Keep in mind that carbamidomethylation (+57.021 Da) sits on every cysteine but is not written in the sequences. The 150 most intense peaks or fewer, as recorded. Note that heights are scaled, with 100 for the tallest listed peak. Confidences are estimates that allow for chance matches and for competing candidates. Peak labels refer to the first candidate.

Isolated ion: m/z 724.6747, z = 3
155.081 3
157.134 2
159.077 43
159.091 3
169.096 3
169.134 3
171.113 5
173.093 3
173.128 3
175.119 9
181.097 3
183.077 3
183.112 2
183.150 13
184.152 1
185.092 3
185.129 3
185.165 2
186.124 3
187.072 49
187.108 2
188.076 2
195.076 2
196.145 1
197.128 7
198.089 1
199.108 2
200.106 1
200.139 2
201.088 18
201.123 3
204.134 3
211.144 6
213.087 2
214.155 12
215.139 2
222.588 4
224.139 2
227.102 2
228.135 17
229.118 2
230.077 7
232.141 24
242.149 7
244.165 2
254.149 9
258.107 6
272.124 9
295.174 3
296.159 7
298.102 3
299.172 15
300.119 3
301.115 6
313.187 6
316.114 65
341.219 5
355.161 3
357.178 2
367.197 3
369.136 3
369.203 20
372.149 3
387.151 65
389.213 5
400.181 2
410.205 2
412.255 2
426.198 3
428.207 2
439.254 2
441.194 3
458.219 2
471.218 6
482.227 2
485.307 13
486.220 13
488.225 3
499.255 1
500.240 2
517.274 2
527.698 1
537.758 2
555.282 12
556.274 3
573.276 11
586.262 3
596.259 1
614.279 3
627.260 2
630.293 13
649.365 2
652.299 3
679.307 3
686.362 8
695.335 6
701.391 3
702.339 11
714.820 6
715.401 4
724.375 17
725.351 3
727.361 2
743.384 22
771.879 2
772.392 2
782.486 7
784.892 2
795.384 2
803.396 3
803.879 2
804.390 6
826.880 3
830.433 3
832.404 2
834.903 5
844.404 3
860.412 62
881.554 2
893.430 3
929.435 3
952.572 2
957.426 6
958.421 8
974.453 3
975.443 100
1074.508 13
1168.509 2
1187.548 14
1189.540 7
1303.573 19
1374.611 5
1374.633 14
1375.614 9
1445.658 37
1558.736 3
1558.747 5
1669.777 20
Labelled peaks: 175.119 y1, 232.141 y2, 369.203 y3, 555.282 y4, 803.396 y6, 860.412 y7, 975.443 y8, 488.225 y8(2+), 1074.508 y9, 537.758 y9(2+), 1303.573 y11, 652.299 y11(2+), 1374.611 y12, 1445.658 y13, 1558.736 y14, 893.430 y16(2+), 187.072 b2, 316.114 b3, 387.151 b4, 486.220 b5, 614.279 b6, 727.361 b7, 957.426 y8-H2O, 958.421 y8-NH3, 586.262 y10-NH3(2+), 679.307 y12-NH3(2+), 714.820 y13-NH3(2+), 1669.777 y15-NH3, 834.903 y15-H2O(2+), 298.102 b3-H2O, 369.136 b4-H2O, 159.077 a2, 157.134 int IA-CO, 171.113 int AV, 173.093 int AE-CO, 183.077 int AE-H2O, 185.129 int IA, 200.139 int VQ-CO, 201.088 int AE, 214.155 int QI-CO, 228.135 int VQ, 230.077 int DN, 242.149 int QI, 258.107 int AAD, 272.124 int AEA, 299.172 int AVQ, 301.115 int ADN, 313.187 int QIA, 341.219 int VQI, 372.149 int AADN, 400.181 int ADNV, 412.255 int AVQI, 471.218 int FWH, 159.091 immonium W, 188.076 b2 isotope
Candidate: DAEAVQIAADNVN(deam)GTFWHGR
Probability: 99%
Other candidates: nothing close
Mods: deamidation on N13; Cleavages seen: 16 of 19; Stretches of unproven order: D1-A2, D10-N11, T15-F16

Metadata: The origin of the sample is Verticillium dahliae JR2. The sample: strain: JR2; material: mycelium; medium: simulated xylem medium; time: 2 days; extract: GFP pull-down eluate. For digestion, trypsin was used. Spectrometer: Q Exactive HF. Peaks come from MaxQuant's processed lists, in which most multiply charged fragments are given as 1+.